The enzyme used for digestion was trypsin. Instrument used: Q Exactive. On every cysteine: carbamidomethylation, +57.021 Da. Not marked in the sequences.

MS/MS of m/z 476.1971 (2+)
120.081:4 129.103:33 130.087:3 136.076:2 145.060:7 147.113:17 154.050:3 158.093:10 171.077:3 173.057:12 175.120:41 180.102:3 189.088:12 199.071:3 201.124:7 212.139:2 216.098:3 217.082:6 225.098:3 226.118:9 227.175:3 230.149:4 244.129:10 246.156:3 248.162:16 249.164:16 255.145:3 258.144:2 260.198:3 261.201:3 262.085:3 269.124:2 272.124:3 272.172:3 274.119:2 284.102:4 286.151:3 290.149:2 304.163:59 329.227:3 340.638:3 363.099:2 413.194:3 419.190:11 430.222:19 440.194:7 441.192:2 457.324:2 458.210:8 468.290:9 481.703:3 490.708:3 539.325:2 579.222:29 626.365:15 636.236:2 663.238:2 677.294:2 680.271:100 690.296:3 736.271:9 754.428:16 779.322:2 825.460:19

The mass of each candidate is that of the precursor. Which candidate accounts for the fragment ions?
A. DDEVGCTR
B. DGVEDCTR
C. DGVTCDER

C
Looking at matched b and y ions, we get 1 for A, 6 for B and 8 for C.

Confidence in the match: almost certain, 99%
Labelled peaks:
- 145.060: a2+
- 158.093: y1-NH3+
- 173.057: b2+
- 175.120: y1+
- 201.124: int(VT)
- 244.129: a3+
- 258.144: int(GVT)
- 262.085: int(TC)
- 272.124: b3+
- 286.151: y2-H2O+
- 304.163: y2+
- 340.638: y5++
- 419.190: y3+
- 579.222: y4+
- 663.238: y5-NH3+
- 680.271: y5+